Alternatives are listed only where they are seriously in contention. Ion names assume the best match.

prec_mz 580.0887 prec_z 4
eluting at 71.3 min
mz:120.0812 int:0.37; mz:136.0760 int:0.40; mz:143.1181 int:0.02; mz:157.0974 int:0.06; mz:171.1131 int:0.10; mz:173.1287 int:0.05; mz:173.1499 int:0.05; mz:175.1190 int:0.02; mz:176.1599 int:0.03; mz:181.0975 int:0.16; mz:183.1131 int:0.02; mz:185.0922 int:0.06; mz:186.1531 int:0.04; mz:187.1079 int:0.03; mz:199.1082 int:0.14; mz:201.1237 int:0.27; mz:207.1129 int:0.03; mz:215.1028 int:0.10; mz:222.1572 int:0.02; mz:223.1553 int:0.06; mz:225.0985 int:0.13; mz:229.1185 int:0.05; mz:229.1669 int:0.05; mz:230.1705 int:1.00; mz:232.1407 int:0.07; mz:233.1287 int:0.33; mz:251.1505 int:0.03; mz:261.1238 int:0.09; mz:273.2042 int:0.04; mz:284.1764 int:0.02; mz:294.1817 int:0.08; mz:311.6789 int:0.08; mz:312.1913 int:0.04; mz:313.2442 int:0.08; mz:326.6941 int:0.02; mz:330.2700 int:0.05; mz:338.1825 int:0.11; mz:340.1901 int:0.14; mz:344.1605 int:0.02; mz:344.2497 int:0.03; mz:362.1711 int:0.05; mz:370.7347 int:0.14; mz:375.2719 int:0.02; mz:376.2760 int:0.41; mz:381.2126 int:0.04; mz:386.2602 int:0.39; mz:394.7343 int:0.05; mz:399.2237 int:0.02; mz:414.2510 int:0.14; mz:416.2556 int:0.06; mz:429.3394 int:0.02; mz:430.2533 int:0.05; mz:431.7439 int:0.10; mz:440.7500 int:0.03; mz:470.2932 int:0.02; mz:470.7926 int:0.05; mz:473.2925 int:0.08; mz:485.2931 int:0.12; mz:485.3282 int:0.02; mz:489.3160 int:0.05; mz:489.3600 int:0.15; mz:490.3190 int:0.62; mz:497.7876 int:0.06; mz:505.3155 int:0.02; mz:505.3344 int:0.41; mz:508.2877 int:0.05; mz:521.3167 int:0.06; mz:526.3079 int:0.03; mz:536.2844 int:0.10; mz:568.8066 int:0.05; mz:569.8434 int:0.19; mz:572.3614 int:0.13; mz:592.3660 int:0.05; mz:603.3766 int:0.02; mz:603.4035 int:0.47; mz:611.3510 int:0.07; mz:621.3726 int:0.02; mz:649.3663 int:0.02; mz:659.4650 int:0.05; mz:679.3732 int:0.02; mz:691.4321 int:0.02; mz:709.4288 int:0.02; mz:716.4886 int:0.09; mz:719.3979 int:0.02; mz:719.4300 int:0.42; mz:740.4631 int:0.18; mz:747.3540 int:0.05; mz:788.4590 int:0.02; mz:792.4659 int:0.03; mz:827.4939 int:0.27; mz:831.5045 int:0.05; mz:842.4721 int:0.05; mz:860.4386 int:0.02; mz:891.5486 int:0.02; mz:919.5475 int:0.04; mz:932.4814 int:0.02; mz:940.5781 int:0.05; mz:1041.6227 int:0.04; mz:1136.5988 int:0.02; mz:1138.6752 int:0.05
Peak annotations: 376.2760 -> y1, 490.3190 -> y2, 603.4035 -> y3, 740.4631 -> y4, 370.7347 -> y4^2, 827.4939 -> y5, 414.2510 -> y5^2, 940.5781 -> y6, 470.7926 -> y6^2, 1041.6227 -> y7, 521.3167 -> y7^2, 1138.6752 -> y8, 569.8434 -> y8^2, 505.3344 -> b2, 719.4300 -> b4, 919.5475 -> b6, 473.2925 -> y2-17, 691.4321 -> a4, 891.5486 -> a6, 157.0974 -> int SP-28, 171.1131 -> int PT-28, 173.1287 -> int LS-28, 181.0975 -> int PT-18, 183.1131 -> int LS-18, 185.0922 -> int SP, 187.1079 -> int VD-28, 199.1082 -> int PT, 201.1237 -> int LS, 215.1028 -> int VD, 223.1553 -> int HI-28, 225.0985 -> int SH, 229.1185 -> int DL, 233.1287 -> int PY-28, 251.1505 -> int HI, 261.1238 -> int PY, 294.1817 -> int PTI-18, 312.1913 -> int PTI, 338.1825 -> int ISH, 344.1605 -> int YPT-18, 362.1711 -> int YPT, 399.2237 -> int PTIS, 536.2844 -> int PTISH, 572.3614 -> int K[+229.1629]VD, 649.3663 -> int PTISHI, 120.0812 -> Imm-F, 136.0760 -> Imm-Y, 230.1705 -> whole tag
Proposed peptides:
* FK[+229.1629]VDLSPYPTISHINK[+229.1629] | 99%
PTMs: a TMT 6/10/11-plex tag on K2 and a TMT 6/10/11-plex tag on K16 | Share of listed intensity explained: 74% | Backbone bonds with an ion: 11 of 15 | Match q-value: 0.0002 | From protein: Maleylacetoacetate isomerase (Gstz1, Q9WVL0) | Measured neutral mass: 2316.326 Da

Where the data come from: The sample under study is from Mus musculus. Peptides were produced with trypsin as the protease. Acquired on Q Exactive HF.